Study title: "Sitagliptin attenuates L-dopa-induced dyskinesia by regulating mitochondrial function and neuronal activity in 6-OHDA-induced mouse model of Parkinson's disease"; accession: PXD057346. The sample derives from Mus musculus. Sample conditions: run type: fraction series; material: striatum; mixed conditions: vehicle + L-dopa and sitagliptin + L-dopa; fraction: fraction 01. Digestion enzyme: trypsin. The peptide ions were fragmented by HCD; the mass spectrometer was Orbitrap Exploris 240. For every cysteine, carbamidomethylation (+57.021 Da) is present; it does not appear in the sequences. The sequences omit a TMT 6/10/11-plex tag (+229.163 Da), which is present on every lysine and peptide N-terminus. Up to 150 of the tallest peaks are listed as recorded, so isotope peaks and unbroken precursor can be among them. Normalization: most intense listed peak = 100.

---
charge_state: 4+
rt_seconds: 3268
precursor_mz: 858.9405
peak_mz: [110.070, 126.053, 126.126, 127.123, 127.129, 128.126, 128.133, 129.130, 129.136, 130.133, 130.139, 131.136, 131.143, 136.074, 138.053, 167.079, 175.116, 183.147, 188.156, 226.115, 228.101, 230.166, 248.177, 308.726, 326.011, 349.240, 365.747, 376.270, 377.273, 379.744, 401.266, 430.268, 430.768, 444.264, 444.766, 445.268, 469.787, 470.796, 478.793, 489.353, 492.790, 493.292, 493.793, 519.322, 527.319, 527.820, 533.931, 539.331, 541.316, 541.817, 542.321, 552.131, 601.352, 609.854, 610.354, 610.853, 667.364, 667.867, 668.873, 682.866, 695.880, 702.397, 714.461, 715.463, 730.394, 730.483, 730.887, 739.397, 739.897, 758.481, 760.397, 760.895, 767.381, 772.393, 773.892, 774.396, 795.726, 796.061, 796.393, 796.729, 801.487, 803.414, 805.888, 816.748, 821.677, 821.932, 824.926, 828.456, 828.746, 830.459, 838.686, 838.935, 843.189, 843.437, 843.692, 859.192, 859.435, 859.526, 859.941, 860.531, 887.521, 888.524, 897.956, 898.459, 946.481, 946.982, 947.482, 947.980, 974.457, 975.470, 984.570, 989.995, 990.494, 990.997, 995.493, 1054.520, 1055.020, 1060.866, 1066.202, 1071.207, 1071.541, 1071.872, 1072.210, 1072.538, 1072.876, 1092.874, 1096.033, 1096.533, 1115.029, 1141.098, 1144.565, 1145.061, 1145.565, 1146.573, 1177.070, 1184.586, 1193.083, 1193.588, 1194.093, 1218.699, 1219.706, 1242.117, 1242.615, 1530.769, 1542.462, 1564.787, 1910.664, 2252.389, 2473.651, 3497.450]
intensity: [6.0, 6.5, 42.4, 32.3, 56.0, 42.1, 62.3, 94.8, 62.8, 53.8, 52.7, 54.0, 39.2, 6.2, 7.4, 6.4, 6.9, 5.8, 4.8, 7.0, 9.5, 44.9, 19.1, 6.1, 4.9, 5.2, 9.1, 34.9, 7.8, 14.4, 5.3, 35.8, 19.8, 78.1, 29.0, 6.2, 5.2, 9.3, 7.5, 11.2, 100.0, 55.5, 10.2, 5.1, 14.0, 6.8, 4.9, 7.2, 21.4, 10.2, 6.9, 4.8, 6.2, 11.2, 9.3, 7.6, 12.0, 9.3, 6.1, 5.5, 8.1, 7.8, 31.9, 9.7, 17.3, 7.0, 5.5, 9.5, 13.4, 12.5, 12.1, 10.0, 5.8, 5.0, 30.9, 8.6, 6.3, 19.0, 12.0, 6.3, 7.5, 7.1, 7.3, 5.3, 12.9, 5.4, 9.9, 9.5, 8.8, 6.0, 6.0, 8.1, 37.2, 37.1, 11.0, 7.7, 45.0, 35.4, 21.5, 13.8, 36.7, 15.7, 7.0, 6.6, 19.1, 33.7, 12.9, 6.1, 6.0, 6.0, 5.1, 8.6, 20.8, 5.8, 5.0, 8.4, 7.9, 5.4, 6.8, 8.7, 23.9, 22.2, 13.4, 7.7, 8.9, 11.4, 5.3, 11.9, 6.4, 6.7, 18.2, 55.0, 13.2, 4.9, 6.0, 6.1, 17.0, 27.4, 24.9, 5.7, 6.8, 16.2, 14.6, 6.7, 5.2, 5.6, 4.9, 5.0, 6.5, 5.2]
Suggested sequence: GKNEPPPM(ox)ESPFQGEDRNFSPQIK [high, 99%]
Modified residues: oxidation on M8
Molecular formula: C143[13C]12H241N36[15N]3O46S
Precursor error: -12.3 ppm
Share of listed intensity explained: 57%
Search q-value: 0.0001
Protein: Transient receptor potential cation channel subfamily V member 2 (Trpv2, Q9WTR1)
Measured neutral mass: 3431.733 Da
Residues whose order the peaks leave open: G1-N3, P7-M8, F12-Q13, G14-E15, R17-F19, P21-Q22
Peak annotations:
126.126	reporter ion
127.123	reporter ion
127.129	reporter ion
128.126	reporter ion
128.133	reporter ion
129.130	reporter ion
129.136	reporter ion
130.133	reporter ion
130.139	reporter ion
131.136	reporter ion
131.143	reporter ion
230.166	intact tag
376.270	y1
377.273	y1 13C
379.744	b3++
444.264	b4++
444.766	b4++ 13C
445.268	b4++ 13C2
489.353	y2
492.790	b5++
493.292	b5++ 13C
493.793	b5++ 13C2
541.316	b6++
541.817	b6++ 13C
542.321	b6++ 13C2
609.854	y8++
610.354	y8++ 13C
610.853	y8++ 13C2
667.364	y9++
667.867	y9++ 13C
714.461	y4
715.463	y4 13C
730.483	a3
758.481	b3
760.397	y11++
760.895	y11++ 13C
801.487	y5
859.526	a4
860.531	a4 13C
887.521	b4
888.524	b4 13C
897.956	y13++
898.459	y13++ 13C
946.481	y14++
946.982	y14++ 13C
947.482	y14++ 13C2
947.980	y14++ 13C3
984.570	b5
989.995	y15++
1054.520	y16++
1055.020	y16++ 13C
1177.070	b17-H2O++
1218.699	y8
1219.706	y8 13C
1564.787	y23-H2O++